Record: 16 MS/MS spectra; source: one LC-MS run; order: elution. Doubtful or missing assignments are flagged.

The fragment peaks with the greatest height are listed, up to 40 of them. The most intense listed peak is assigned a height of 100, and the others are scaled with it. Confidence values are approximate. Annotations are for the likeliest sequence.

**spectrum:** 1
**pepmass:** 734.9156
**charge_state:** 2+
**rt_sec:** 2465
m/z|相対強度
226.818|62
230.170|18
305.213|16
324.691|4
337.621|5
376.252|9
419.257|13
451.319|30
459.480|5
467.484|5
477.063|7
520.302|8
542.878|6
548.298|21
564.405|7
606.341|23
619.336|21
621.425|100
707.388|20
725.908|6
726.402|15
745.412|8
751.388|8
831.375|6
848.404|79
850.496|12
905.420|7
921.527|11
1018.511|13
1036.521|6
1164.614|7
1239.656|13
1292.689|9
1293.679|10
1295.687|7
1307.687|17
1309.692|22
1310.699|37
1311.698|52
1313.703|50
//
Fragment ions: 451.319 = y1 +K(+304.21), 564.405 = y2 +L, 621.425 = y3 +G, 850.496 = y5 +NN(+0.98), 921.527 = y6 +A, 419.257 = b1 +(+304.21)-N, 548.298 = b2 +E, 619.336 = b3 +A, 848.404 = b5 +NN(+0.98), 905.420 = b6 +G, 1018.511 = b7 +L, 831.375 = b5-NH3, 520.302 = a2, 725.908 = precursor-H2O(2+), 726.402 = precursor-NH3(2+), 305.213 = whole tag
ID: (+304.21)-NEANN(+0.98)GLK(+304.21) 0.99
Mods: a TMTpro tag on the N-terminus, deamidation on N5 and a TMTpro tag on K8; Molecular formula: C50[13C]14H107N13[15N]4O21; Error: -0.8 ppm; Share of listed intensity explained: 47%; Order not fixed by the main ion series: N4-N5

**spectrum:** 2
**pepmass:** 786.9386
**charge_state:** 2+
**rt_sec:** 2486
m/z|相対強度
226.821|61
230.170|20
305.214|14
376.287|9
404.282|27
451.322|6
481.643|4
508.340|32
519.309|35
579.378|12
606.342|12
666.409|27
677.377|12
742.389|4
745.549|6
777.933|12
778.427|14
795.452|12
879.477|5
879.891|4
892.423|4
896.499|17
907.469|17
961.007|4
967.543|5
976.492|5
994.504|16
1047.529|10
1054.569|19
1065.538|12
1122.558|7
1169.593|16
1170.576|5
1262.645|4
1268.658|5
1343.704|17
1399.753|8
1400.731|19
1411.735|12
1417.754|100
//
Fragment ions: 451.322 = y1 +K(+304.21), 508.340 = y2 +G, 579.378 = y3 +A, 666.409 = y4 +S, 795.452 = y5 +E, 896.499 = y6 +T, 967.543 = y7 +A, 1054.569 = y8 +S, 1169.593 = y9 +D, 404.282 = b1 +(+304.21)-V, 519.309 = b2 +D, 606.342 = b3 +S, 677.377 = b4 +A, 778.427 = b5 +T, 907.469 = b6 +E, 994.504 = b7 +S, 1065.538 = b8 +A, 1122.558 = b9 +G, 879.477 = y6-NH3, 976.492 = b7-H2O, 1047.529 = b8-H2O, 376.287 = a1, 777.933 = precursor-H2O(2+), 305.214 = whole tag
ID: (+304.21)-VDSATESAGK(+304.21) 0.99
Mods: a TMTpro tag on the N-terminus and a TMTpro tag on K10; Molecular formula: C54[13C]14H115N13[15N]4O24; Error: -1.6 ppm; Share of listed intensity explained: 56%; Protein: Uncharacterized protein (Bd2243, Q6MKY3); Order not fixed by the main ion series: none

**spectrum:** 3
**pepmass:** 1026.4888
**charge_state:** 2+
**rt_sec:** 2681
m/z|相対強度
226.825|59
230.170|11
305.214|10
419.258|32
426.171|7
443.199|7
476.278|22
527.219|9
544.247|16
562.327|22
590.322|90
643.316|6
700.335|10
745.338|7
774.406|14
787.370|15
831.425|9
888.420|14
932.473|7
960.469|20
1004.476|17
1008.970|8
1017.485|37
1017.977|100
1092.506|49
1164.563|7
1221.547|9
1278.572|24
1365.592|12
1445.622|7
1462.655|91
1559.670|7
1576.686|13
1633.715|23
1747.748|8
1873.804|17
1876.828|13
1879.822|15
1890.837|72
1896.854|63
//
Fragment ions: 443.199 = y4, 544.247 = y5 +T, 643.316 = y6 +V, 700.335 = y7 +G, 787.370 = y8 +S, 888.420 = y9 +T, 1092.506 = y11 +GF, 1221.547 = y12 +E, 1278.572 = y13 +G, 1365.592 = y14 +S, 1462.655 = y15 +P, 1576.686 = y16 +N, 1633.715 = y17 +G, 419.258 = b1 +(+304.21)-N, 476.278 = b2 +G, 590.322 = b3 +N, 774.406 = b5 +PS, 831.425 = b6 +G, 960.469 = b7 +E, 1017.485 = b8 +G, 1164.563 = b9 +F, 426.171 = y4-NH3, 527.219 = y5-NH3, 1445.622 = y15-NH3, 1559.670 = y16-NH3, 562.327 = a3, 932.473 = a7, 1017.977 = precursor-NH3(2+), 305.214 = whole tag
ID: (+304.21)-NGNPSGEGFTSGVTNN(-17.03)GR 0.35; else (+304.21)-NGNPSGEGFTSGVTN(-17.03)NGR 0.35; else none of these 0.30
The doubt is over which residue is modified.

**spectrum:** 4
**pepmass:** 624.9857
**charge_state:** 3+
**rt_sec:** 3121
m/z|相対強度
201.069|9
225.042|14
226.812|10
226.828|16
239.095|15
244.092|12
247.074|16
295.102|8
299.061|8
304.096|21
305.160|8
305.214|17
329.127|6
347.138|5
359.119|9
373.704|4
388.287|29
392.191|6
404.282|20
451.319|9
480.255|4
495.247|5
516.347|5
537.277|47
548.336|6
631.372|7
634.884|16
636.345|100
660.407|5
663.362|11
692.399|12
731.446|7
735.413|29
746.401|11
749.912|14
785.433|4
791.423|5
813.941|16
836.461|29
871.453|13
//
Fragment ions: 480.255 = y4, 537.277 = y5 +G, 636.345 = y6 +V, 735.413 = y7 +V, 836.461 = y8 +T, 634.884 = y9(2+) +K(+304.21), 692.399 = y10(2+) +D, 749.912 = y11(2+) +D, 785.433 = y12(2+) +A, 813.941 = y13(2+) +G, 871.453 = y14(2+) +D, 247.074 = b2 +MD, 304.096 = b3 +G, 305.160 = y2-NH3, 392.191 = y3-NH3, 244.092 = internal DGA, 359.119 = internal DGAD, 548.336 = internal DK(+304.21), 663.362 = internal DDK(+304.21), 305.214 = whole tag
ID: MDGADDK(+304.21)TVVGASFR 0.99
Mods: a TMTpro tag on K7; Molecular formula: C73[13C]7H130N20[15N]2O27S; Error: -1.0 ppm; Share of listed intensity explained: 66%; Protein: Outer membrane protein beta-barrel domain-containing protein (Bd3340, Q6MI35); Order not fixed by the main ion series: A12-R15

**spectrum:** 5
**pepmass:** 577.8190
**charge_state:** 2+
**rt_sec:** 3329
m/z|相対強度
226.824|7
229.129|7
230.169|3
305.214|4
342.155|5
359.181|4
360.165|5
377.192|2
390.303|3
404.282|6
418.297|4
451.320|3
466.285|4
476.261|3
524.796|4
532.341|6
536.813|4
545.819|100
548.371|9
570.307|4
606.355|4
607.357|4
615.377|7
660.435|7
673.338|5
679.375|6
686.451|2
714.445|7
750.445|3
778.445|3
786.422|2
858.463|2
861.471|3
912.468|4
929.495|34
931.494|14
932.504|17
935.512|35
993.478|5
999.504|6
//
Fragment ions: 377.192 = y2 +W(+15.99)R, 476.261 = y3 +V, 418.297 = b1 +(+304.21)-L, 532.341 = b3 +GG, 679.375 = b4 +M(+15.99), 778.445 = b5 +V, 359.181 = y2-H2O, 360.165 = y2-NH3, 673.338 = y6-CH4SO, 615.377 = b4-CH4SO, 714.445 = b5-CH4SO, 390.303 = a1, 750.445 = a5, 545.819 = precursor-CH4SO(2+), 305.214 = whole tag
ID: (+304.21)-LGGM(+15.99)VW(+15.99)R 0.40; else none of these 0.60

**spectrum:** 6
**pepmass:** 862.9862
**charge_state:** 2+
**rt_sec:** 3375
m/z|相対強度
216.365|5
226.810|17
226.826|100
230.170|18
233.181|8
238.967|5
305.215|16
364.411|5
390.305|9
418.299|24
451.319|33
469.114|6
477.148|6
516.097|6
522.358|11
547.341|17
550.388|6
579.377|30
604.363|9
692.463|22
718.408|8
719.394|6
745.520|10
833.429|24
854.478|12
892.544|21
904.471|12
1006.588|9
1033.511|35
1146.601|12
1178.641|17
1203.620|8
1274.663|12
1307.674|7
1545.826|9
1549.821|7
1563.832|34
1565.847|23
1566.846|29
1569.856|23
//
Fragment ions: 451.319 = y1 +K(+304.21), 522.358 = y2 +A, 579.377 = y3 +G, 692.463 = y4 +L, 892.544 = y6 +AE, 1006.588 = y7 +N, 1178.641 = y9 +GN(+0.98), 1307.674 = y10 +E, 418.299 = b1 +(+304.21)-L, 547.341 = b2 +E, 604.363 = b3 +G, 719.394 = b4 +N(+0.98), 833.429 = b5 +N, 904.471 = b6 +A, 1033.511 = b7 +E, 1146.601 = b8 +L, 1203.620 = b9 +G, 1274.663 = b10 +A, 390.305 = a1, 854.478 = precursor-NH3(2+), 305.215 = whole tag
ID: (+304.21)-LEGN(+0.98)NAELGAK(+304.21) 0.75; else (+304.21)-LEGNN(+0.98)AELGAK(+304.21) 0.25
The doubt is over which residue is modified.

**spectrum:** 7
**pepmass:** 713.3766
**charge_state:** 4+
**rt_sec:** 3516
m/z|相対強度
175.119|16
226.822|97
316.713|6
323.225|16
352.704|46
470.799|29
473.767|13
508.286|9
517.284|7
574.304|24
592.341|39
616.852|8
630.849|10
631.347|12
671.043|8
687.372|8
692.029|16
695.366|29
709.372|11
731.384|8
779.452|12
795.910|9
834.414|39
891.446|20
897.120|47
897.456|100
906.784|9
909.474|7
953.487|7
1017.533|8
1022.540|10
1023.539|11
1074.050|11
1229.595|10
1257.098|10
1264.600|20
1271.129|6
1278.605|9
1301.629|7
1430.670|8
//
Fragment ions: 175.119 = y1 +R, 508.286 = y4 +GIY, 470.799 = y5(2+) +K(+304.21), 592.341 = y8(2+) +AGD, 731.384 = y10(2+) +YD, 795.910 = y11(2+) +Q(+0.98), 909.474 = y13(2+) +NL, 1074.050 = y16(2+) +IES, 352.704 = b3(2+) +(+304.21)-RQD, 473.767 = b5(2+) +IE, 517.284 = b6(2+) +S, 574.304 = b7(2+) +N, 630.849 = b8(2+) +L, 695.366 = b9(2+) +Q(+0.98), 834.414 = b11(2+) +YD, 687.372 = b3-NH3, 631.347 = b8(2+)+i
ID: (+304.21)-RQDIESNLQ(+0.98)YDAGDK(+304.21)GIYR 0.98
Mods: a TMTpro tag on the N-terminus, deamidation on Q9 and a TMTpro tag on K15; Molecular formula: C111[13C]14H198N30[15N]4O41; Error: -1.1 ppm; Share of listed intensity explained: 41%; Order not fixed by the main ion series: R1-D3, I4-E5, Y10-D11, A12-D14, G16-Y18

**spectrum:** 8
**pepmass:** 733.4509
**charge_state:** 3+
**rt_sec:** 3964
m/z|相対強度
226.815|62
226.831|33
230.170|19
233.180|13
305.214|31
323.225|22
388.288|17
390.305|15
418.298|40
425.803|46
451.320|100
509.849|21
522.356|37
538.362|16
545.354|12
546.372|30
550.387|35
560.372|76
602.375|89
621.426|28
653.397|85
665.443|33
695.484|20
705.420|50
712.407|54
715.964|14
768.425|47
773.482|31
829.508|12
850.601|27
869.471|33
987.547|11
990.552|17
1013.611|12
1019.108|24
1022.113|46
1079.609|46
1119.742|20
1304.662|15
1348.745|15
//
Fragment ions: 451.320 = y1 +K(+304.21), 522.356 = y2 +A, 653.397 = y3 +M, 768.425 = y4 +N(+0.98), 869.471 = y5 +T, 1079.609 = y7 +PL, 1348.745 = y10 +PAT, 418.298 = b1 +(+304.21)-L, 850.601 = b2 +K(+304.21), 425.803 = b2(2+), 509.849 = b4(2+) +PA, 1119.742 = b5 +T, 560.372 = b5(2+), 665.443 = b7(2+) +PL, 715.964 = b8(2+) +T, 773.482 = b9(2+) +N(+0.98), 390.305 = a1, 305.214 = whole tag
ID: (+304.21)-LK(+304.21)PATPLTN(+0.98)MAK(+304.21) 0.99
Mods: a TMTpro tag on the N-terminus, a TMTpro tag on K2, deamidation on N9 and a TMTpro tag on K12; Molecular formula: C81[13C]21H175N17[15N]6O26S; Error: -0.8 ppm; Share of listed intensity explained: 53%; Protein: enoyl-CoA hydratase (Bd1836, Q6MM12); Order not fixed by the main ion series: P3-A4, P6-L7

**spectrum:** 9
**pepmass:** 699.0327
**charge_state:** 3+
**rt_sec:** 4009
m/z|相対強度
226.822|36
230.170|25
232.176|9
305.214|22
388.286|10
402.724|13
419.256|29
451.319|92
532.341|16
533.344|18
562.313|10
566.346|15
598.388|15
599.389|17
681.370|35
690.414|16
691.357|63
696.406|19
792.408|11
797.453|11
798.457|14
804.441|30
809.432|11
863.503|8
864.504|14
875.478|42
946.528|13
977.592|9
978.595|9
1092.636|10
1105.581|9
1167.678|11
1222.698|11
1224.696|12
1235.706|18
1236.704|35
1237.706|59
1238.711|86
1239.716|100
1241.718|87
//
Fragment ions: 451.319 = y1 +K(+304.21), 566.346 = y2 +D, 681.370 = y3 +N(+0.98), 809.432 = y4 +Q, 562.313 = b3 +(+304.21)-EGA, 691.357 = b4 +E, 804.441 = b5 +L, 875.478 = b6 +A, 792.408 = y4-NH3, 1105.581 = b8-H2O, 305.214 = whole tag
ID: (+304.21)-EGAELAFTYQN(+0.98)DK(+304.21) 0.99
Mods: a TMTpro tag on the N-terminus, deamidation on N11 and a TMTpro tag on K13; Molecular formula: C81[13C]14H145N17[15N]4O31; Error: -0.2 ppm; Share of listed intensity explained: 32%; Order not fixed by the main ion series: E1-A3, F7-Y9

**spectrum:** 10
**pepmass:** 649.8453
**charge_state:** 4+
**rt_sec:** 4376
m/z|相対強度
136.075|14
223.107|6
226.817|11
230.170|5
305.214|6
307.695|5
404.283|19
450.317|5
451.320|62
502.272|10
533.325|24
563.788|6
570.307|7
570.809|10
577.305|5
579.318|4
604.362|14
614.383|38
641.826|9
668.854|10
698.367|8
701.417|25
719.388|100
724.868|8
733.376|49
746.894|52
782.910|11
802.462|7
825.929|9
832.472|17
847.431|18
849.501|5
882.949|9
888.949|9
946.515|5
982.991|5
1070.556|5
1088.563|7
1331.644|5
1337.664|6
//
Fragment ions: 451.320 = y1 +K(+304.21), 614.383 = y2 +Y, 307.695 = y2(2+), 701.417 = y3 +S, 802.462 = y4 +T, 641.826 = y8(2+), 698.367 = y9(2+) +I, 746.894 = y10(2+) +P, 825.929 = y12(2+) +GT, 882.949 = y13(2+) +N, 404.283 = b1 +(+304.21)-V, 533.325 = b2 +E, 604.362 = b3 +A, 719.388 = b4 +D, 832.472 = b5 +L, 946.515 = b6 +N, 136.075 = immonium Y, 305.214 = whole tag
ID: (+304.21)-VEADLNGTPIEVETTSYK(+304.21) with a sodium ion in place of a proton (+21.982 Da); the site is not settled 0.90
Protein: Major outer membrane protein (Bd0427, Q6MQN4)

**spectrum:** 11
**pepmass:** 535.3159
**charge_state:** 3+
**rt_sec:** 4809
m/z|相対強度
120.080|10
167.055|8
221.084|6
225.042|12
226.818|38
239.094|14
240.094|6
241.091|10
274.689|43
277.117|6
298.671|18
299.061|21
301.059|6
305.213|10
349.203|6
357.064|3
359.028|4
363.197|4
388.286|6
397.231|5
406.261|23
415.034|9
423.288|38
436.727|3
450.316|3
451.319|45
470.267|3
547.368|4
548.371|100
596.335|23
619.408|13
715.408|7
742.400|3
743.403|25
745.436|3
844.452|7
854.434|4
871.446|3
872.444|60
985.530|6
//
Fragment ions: 451.319 = y1 +K(+304.21), 548.371 = y2 +P, 274.689 = y2(2+), 619.408 = y3 +A, 406.261 = b1 +(+304.21)-T, 596.335 = b2 +W(+3.99), 743.403 = b3 +F, 872.444 = b4 +E, 985.530 = b5 +L, 854.434 = b4-H2O, 715.408 = a3, 844.452 = a4, 277.117 = internal FE, 120.080 = immonium F, 305.213 = whole tag
ID: (+304.21)-TW(+3.99)FELAPK(+304.21) 0.90
Mods: a TMTpro tag on the N-terminus, oxidation to kynurenine on W2 and a TMTpro tag on K8; Molecular formula: C64[13C]14H120N12[15N]4O19; Error: -0.5 ppm; Share of listed intensity explained: 61%; Order not fixed by the main ion series: none

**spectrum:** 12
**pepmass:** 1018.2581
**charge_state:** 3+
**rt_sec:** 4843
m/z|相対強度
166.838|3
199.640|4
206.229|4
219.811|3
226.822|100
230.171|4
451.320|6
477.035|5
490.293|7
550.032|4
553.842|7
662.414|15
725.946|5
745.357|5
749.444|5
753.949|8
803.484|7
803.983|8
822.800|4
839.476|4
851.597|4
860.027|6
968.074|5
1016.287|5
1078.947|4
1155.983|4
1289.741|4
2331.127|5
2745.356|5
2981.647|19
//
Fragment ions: 451.320 = y1 +K(+304.21), 662.414 = y3 +PN, 749.444 = y4 +S, 490.293 = b2 +(+304.21)-GQ, 553.842 = b5(2+) +PSK(+304.21), 753.949 = b9(2+), 803.484 = b10(2+) +V, 860.027 = b11(2+) +L, 803.983 = b10(2+)+i
ID: (+304.21)-GQPSK(+304.21)PFVGVLSAGIN(+0.98)AASPNK(+304.21) 0.85; else none of these 0.15
Mods: a TMTpro tag on the N-terminus, a TMTpro tag on K5, deamidation on N16 and a TMTpro tag on K22; Molecular formula: C119[13C]21H229N29[15N]6O39; Error: -0.5 ppm; Share of listed intensity explained: 26%; Protein: Maltose/maltodextrin-binding periplasmic protein (malE, P0AEX9); Order not fixed by the main ion series: G1-Q2, P3-K5, P6-G9, S12-A18, P20-N21

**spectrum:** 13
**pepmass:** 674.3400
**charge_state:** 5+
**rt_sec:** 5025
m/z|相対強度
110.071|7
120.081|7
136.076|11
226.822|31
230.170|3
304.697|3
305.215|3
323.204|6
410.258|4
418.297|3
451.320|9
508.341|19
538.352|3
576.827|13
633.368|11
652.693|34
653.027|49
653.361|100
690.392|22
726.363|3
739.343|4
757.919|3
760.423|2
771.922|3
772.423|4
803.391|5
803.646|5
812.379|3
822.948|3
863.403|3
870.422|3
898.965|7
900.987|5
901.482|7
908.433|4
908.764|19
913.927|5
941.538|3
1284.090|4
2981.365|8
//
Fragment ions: 451.320 = y1 +K(+304.21), 508.341 = y2 +G, 323.204 = y3(2+) +H, 760.423 = y4 +D, 812.379 = y11(2+), 739.343 = y16(3+), 304.697 = b2(2+) +(+304.21)-FR, 576.827 = b8(2+), 633.368 = b9(2+) +I, 690.392 = b10(2+) +N, 771.922 = b11(2+) +Y, 110.071 = immonium H, 120.081 = immonium F, 136.076 = immonium Y, 305.215 = whole tag, 772.423 = b11(2+)+i
ID: (+304.21)-FRPYVGAGINYTTFFDNGFNDHGK(+304.21), carrying a sodium ion in place of a proton (+21.982 Da) at an undetermined site 0.40; else none of these 0.60

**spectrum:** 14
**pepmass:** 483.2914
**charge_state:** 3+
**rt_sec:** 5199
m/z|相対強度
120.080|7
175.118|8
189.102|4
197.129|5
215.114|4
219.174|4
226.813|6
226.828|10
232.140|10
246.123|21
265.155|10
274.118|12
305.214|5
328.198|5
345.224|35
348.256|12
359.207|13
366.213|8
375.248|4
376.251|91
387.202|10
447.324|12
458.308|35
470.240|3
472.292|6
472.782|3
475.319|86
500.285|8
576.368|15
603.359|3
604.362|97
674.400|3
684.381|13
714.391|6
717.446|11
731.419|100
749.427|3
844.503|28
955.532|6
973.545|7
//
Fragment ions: 175.118 = y1 +R, 232.140 = y2 +G, 345.224 = y3 +L, 458.308 = y4 +L, 674.400 = y6 +S(-18.01)F, 731.419 = y7 +G, 366.213 = y7(2+), 844.503 = y8 +I, 973.545 = y9 +E, 376.251 = b1 +(+304.21)-A, 475.319 = b2 +V, 604.362 = b3 +E, 717.446 = b4 +I, 215.114 = y2-NH3, 328.198 = y3-NH3, 714.391 = y7-NH3, 955.532 = y9-H2O, 348.256 = a1, 447.324 = a2, 576.368 = a3, 274.118 = internal GS(-18.01)F, 387.202 = internal IGS(-18.01)F, 120.080 = immonium F, 305.214 = whole tag
ID: (+304.21)-AVEIGS(-18.01)FLLGR 0.85; else none of these 0.15
Mods: a TMTpro tag on the N-terminus and dehydration on S6; Molecular formula: C61[13C]7H111N15[15N]2O17; Error: +0.3 ppm; Share of listed intensity explained: 84%; Order not fixed by the main ion series: S6-F7

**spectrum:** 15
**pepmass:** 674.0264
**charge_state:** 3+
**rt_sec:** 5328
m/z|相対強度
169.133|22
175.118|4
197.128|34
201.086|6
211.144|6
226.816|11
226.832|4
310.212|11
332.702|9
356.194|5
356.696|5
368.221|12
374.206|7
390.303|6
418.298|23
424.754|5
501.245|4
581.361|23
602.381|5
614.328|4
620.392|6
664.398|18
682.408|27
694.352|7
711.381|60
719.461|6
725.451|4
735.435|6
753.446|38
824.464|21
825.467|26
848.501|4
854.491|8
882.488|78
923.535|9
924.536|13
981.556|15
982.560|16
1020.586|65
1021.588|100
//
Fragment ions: 501.245 = y14(3+), 418.298 = b1 +(+304.21)-I, 620.392 = b3 +TT, 719.461 = b4 +V, 848.501 = b5 +Q(+0.98), 201.086 = y2-NH3, 602.381 = b3-H2O, 390.303 = a1
ID: (+304.21)-ITTVQ(+0.98)AAIDYINGHQA 0.55; else none of these 0.45

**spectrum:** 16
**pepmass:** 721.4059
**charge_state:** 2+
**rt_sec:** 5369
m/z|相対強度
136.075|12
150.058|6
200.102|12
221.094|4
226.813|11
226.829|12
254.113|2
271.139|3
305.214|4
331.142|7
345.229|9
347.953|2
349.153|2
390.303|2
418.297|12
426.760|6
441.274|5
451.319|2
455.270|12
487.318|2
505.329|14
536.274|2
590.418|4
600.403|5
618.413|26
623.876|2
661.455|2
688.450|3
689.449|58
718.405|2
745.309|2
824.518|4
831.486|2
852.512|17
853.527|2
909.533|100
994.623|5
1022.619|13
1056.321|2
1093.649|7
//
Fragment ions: 150.058 = y1 +M, 221.094 = y2 +A, 349.153 = y3 +Q, 418.297 = b1 +(+304.21)-L, 505.329 = b2 +S, 618.413 = b3 +I, 689.449 = b4 +A, 852.512 = b5 +Y, 909.533 = b6 +G, 1022.619 = b7 +I, 1093.649 = b8 +A, 331.142 = y3-H2O, 487.318 = b2-H2O, 600.403 = b3-H2O, 390.303 = a1, 590.418 = a3, 661.455 = a4, 824.518 = a5, 994.623 = a7, 200.102 = internal AQ, 271.139 = internal AQA, 136.075 = immonium Y, 305.214 = whole tag
ID: (+304.21)-LSIAYGIAQAM 0.99
Mods: a TMTpro tag on the N-terminus; Molecular formula: C59[13C]7H109N13[15N]2O18S; Error: +0.1 ppm; Share of listed intensity explained: 81%; Order not fixed by the main ion series: none

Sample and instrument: Cleaved with trypsin. Mass spectrometer: Orbitrap Fusion Lumos.